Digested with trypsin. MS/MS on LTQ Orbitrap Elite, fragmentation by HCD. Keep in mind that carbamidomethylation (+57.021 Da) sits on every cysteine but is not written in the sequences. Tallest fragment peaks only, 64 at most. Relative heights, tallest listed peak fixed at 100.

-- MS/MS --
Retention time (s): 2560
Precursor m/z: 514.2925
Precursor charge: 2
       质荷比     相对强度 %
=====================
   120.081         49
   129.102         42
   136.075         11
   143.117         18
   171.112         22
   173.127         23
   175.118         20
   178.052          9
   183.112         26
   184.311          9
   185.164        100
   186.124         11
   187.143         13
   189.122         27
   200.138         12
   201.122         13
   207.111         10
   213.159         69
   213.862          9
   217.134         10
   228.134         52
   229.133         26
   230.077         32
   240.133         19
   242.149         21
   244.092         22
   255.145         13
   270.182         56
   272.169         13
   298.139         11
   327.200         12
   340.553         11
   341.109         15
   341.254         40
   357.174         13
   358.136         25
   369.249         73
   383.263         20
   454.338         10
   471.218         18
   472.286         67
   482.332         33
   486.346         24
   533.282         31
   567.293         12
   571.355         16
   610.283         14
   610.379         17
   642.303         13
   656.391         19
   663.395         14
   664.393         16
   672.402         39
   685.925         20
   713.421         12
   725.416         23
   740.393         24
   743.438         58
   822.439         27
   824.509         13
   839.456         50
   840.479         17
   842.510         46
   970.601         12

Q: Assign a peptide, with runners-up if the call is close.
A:
  VLGVIQDNLG, 0.98

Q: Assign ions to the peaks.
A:
171.112	y(2)-H2O
185.164	a(2)
189.122	y(2)
213.159	b(2)
270.182	b(3)
341.254	a(4)
357.174	int(IQD)
358.136	int(QDN)
369.249	b(4)
383.263	int(LGVI)
454.338	a(5)
471.218	int(IQDN)
482.332	b(5)
642.303	y(6)-NH3
725.416	b(7)
740.393	y(7)-H2O
822.439	b(8)-NH3
839.456	b(8)

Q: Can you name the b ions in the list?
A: b2, b3, b4, b5, b7 and b8.